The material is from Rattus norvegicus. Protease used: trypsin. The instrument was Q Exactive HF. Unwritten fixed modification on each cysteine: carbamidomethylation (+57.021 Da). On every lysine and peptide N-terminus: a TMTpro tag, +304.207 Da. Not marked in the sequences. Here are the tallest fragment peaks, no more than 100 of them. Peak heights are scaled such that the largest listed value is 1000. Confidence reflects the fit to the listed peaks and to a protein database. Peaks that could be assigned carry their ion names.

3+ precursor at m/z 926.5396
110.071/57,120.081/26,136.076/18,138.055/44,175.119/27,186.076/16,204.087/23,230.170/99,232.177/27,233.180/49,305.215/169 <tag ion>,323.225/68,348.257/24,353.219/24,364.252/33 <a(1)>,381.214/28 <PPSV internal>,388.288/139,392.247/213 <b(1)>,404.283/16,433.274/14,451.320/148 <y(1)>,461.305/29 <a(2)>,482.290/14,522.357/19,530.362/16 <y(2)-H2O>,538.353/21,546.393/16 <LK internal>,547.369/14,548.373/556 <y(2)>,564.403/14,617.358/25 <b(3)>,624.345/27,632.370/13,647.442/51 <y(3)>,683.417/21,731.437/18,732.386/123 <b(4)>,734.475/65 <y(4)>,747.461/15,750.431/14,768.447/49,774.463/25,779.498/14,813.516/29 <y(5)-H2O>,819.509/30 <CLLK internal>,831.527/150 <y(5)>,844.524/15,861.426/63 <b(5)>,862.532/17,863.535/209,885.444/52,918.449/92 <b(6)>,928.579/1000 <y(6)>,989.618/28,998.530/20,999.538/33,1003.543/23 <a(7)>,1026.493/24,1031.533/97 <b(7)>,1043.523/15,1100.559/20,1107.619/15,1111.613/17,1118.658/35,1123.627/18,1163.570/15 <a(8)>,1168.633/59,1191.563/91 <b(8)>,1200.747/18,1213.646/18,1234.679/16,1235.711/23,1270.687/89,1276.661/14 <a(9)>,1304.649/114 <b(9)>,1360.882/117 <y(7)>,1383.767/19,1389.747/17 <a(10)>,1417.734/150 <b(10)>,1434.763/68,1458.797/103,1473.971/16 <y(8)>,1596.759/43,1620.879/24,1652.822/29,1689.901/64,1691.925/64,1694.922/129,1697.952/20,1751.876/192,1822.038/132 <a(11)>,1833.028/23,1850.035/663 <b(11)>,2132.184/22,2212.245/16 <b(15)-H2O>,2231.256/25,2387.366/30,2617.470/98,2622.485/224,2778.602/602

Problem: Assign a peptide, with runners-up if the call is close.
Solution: SPQDEGLCLLKPPSVPK
P(correct): 0.99
Close rivals: none